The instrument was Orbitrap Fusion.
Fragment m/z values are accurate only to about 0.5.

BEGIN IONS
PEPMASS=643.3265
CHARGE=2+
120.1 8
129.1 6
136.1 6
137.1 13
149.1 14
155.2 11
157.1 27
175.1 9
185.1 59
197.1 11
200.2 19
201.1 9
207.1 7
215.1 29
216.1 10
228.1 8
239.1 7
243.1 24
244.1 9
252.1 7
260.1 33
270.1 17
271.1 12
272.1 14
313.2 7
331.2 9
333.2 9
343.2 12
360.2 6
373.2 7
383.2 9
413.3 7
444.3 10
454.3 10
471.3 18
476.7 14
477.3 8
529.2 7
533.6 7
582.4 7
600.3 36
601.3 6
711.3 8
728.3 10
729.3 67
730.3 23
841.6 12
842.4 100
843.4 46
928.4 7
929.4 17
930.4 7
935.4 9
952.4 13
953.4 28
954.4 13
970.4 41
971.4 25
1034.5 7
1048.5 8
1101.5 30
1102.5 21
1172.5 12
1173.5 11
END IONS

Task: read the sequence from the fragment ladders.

Since the precursor at m/z 643.3265 has charge 2+, its neutral mass is 1284.638 Da.

With water plus a proton (19.018) as the starting point, the y ladder from the C-terminus reads:
y2 272.1: +253.1 = a gap (could be P + R, in either order)
y3 343.2: +71.1 = A
y4 471.3: +128.1 = K/Q
y5 600.3: +129.0 = E
y6 729.3: +129.0 = E
y7 842.4: +113.1 = L/I
y8 970.4: +128.0 = K/Q
y10 1172.5: +202.1 = a gap (could be A + M, or D + S, or T + T, in either order)
Intact peptide (MH+) less the final y ion: 113.1 = L/I

The steps fix L[202.1 Da](K/Q)LEE(K/Q)A[253.1 Da], where a mass stands for residues that they leave open. Any L could be I.

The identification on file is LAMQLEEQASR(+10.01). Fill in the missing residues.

AM accounts for the 202.1 gap (calc. 202.078).
SR(+10.01) accounts for the 253.1 gap (calc. 253.141).
Peptide mass: 1284.637 Da (calculated).

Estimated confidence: confident
Peak labels: 842.4 = y7 | 729.3 = y6 | 185.1 = y1 or b2 | 843.4 = y7 iso1 | 970.4 = y8 | 600.3 = y5 | 1101.5 = y9 or b10 | 953.4 = y8-NH3 | 157.1 = a2 | 971.4 = y8 iso1 | 730.3 = y6 iso1 | 471.3 = y4 | 272.1 = y2 | 952.4 = y8-H2O | 954.4 = y8-NH3 iso1 | 343.2 = y3 | 1172.5 = y10 | 1173.5 = y10 iso1 | 444.3 = b4 | 711.3 = y6-H2O | 582.4 = y5-H2O | 529.2 = a5 | 601.3 = y5 iso1